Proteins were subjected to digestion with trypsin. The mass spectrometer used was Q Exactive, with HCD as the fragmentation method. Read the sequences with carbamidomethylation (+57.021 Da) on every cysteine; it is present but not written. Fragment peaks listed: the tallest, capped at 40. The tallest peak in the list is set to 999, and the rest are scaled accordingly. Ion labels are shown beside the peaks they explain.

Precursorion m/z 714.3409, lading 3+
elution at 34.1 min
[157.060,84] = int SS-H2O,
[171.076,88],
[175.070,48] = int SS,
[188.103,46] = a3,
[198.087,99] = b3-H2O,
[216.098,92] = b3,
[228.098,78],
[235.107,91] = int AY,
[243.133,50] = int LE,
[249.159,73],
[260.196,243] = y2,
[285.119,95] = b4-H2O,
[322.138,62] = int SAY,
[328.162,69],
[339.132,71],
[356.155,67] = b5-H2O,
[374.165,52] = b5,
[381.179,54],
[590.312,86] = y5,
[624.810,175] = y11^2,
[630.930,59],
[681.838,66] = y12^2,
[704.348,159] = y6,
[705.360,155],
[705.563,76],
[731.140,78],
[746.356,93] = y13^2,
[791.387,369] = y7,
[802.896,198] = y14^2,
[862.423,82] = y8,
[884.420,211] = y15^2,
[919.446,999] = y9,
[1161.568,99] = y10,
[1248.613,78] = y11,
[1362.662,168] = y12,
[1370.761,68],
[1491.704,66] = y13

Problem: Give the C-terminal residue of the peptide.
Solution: Lysine, K.

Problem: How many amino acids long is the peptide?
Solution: 20 amino acid residues.

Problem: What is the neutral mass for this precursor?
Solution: The calculation (m/z − 1.00728) × 3 returns 2140.001 Da.

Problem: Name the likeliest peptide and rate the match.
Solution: GASSAYLENSK[GG]GASNNSEIK
Match probability: 0.99
Also possible: nothing close